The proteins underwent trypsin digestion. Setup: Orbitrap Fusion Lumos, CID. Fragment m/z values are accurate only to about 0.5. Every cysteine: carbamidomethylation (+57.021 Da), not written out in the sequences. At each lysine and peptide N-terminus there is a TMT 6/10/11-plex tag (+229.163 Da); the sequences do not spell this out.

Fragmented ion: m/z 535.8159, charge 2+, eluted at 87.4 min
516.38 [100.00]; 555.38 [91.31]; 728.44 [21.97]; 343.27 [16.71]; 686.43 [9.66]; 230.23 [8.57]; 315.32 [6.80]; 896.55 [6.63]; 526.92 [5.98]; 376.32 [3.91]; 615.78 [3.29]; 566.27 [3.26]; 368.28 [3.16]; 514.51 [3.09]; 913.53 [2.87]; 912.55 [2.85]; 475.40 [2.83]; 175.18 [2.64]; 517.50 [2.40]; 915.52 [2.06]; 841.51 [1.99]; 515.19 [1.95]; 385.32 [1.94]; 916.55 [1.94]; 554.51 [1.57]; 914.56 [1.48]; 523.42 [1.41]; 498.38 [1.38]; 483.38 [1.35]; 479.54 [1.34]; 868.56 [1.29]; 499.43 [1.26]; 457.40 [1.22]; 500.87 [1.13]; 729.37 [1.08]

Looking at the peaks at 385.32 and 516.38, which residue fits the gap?
The peaks are 131.06 apart, matching methionine (M) with residue mass 131.04.

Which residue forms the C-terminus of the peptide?
Arginine, symbol R.

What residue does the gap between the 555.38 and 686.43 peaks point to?
The match is methionine (M): gap 131.05, residue mass 131.04.

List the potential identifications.
LPDMPLR
Estimated confidence: 0.98

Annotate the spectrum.
175.18 y1+ | 385.32 y3+ | 516.38 y4+ | 728.44 y6+ | 343.27 b1+ | 555.38 b3+ | 686.43 b4+ | 896.55 b6+ | 368.28 y3-NH3+ | 315.32 a1+ | 526.92 parent-H2O++ | 517.50 y4+ iso1 | 729.37 y6+ iso1

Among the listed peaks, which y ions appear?
y1, y3, y4 and y6.

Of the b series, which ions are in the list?
b1, b3, b4 and b6.

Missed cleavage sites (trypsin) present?
No site was missed.